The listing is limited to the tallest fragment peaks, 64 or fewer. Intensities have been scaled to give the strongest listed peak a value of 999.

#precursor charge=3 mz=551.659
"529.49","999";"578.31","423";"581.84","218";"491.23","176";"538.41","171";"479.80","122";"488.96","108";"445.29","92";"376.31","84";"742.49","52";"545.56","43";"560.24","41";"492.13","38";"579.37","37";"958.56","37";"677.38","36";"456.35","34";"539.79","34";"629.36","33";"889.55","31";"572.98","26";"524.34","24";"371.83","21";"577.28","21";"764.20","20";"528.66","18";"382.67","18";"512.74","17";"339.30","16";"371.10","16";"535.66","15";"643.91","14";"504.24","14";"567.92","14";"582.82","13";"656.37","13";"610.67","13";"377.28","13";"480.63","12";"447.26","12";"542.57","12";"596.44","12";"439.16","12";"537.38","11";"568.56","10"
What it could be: {"(+229.16)-SQLALFSVSDK(+229.16)": "99%"}
Elemental formula: C69[13C]8H127N15[15N]2O22; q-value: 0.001; From protein: Bifunctional purine biosynthesis protein ATIC (Atic, Q9CWJ9); Protein positions: 4-14; Organism: Mus musculus; Neutral mass: 1651.955 Da; Termini: one end was not made by the enzyme
Annotated peaks: 529.49: b8-H2O++ | 578.31: y3 | 581.84: b9++ | 491.23: y2 | 538.41: b8++ | 479.80: b7-H2O++ | 488.96: b7++ | 445.29: b2 | 376.31: y1 | 742.49: b5 | 560.24: y3-H2O | 492.13: y2 13C | 579.37: y3 13C | 958.56: b7-H2O | 677.38: y4 | 456.35: y6++ | 629.36: b4 | 889.55: b6 | 572.98: b9-H2O++ | 371.83: b5++ | 377.28: y1 13C

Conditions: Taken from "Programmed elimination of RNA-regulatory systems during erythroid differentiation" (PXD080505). Species listed for the study: Homo sapiens and Mus musculus. The sample: material: sorted blood reticulocytes; method: TMT multiplexed, SPS-MS3 with FAIMS; fraction: BPRP fraction 03. The sample was digested using trypsin. These are CID spectra. Fragment tolerance: 0.5 m/z.